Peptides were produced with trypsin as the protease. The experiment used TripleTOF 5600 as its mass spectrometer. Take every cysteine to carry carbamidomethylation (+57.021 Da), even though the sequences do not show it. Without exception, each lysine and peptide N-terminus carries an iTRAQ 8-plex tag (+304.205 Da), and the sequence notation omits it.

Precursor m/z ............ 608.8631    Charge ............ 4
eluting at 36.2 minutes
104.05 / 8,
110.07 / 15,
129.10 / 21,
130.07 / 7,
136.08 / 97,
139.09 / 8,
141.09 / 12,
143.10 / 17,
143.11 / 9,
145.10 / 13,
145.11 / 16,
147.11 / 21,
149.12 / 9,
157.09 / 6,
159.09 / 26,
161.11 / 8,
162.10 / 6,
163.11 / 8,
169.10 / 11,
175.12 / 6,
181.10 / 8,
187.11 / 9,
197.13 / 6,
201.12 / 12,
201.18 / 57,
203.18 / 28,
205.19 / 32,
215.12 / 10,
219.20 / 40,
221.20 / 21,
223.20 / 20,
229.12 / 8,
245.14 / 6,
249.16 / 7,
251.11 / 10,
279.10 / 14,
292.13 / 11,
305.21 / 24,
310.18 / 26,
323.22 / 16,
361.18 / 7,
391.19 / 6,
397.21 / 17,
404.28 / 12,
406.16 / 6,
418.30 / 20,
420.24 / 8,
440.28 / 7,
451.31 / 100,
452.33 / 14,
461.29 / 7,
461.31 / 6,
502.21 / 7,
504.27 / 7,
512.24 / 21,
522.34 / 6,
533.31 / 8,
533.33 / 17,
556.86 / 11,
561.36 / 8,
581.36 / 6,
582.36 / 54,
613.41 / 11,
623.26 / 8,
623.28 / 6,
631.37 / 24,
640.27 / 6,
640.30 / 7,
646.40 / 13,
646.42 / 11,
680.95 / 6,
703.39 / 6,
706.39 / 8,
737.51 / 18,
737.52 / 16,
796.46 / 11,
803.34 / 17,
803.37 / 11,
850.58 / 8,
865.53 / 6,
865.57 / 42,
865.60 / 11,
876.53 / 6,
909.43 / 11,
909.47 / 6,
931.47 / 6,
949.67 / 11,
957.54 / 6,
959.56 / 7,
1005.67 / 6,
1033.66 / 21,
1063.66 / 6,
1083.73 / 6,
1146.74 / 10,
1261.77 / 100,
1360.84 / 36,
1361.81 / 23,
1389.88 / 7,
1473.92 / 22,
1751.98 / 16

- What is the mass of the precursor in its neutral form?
  2431.423 Da, where the mass equals 4 times (m/z − 1.00728).

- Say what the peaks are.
  y(1) at 451.31 | y(2) at 582.36 | y(4) at 796.46 | b(1) at 737.51 | b(2) at 865.57 | b(4) at 1033.66 | b(5) at 1146.74 | b(6) at 1261.77 | b(7) at 1360.84 | b(8) at 1473.92 | immonium M at 104.05 | immonium Y at 136.08 | intact tag at 305.21

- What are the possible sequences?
  KQPALDVLYDVMK
Probability: 0.99
Next best: none found